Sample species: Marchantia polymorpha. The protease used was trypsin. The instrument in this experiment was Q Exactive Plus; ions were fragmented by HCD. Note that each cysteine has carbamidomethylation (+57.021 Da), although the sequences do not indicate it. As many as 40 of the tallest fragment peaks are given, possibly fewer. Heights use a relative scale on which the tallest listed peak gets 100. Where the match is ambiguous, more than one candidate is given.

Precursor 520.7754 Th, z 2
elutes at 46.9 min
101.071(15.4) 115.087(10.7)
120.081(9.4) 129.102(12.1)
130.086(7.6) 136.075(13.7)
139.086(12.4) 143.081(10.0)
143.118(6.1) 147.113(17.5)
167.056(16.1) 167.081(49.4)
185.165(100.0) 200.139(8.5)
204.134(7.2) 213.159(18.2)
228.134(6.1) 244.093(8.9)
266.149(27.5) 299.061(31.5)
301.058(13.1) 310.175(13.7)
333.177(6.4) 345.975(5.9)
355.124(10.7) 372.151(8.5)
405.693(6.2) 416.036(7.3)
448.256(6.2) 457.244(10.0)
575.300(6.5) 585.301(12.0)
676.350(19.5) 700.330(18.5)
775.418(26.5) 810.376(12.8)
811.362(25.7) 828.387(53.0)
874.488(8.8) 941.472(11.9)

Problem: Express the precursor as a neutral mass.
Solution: Taking the proton mass 1.00728 off the m/z and then multiplying by 2 gives 1039.536 Da.

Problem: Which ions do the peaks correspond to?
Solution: 147.113 is y1 +K, 310.175 is y2 +Y, 457.244 is y3 +F, 585.301 is y4 +Q, 700.330 is y5 +D, 828.387 is y6 +Q, 941.472 is y7 +I, 213.159 is b2 +VI, 129.102 is y1-H2O, 130.086 is y1-NH3, 810.376 is y6-H2O, 811.362 is y6-NH3, 405.693 is y6-H2O^2+, 185.165 is a2, 244.093 is int(QD), 372.151 is int(QDQ), 101.071 is Q immonium, 120.081 is F immonium, 136.075 is Y immonium

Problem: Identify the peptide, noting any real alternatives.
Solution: VIQDQFYK, probability 0.99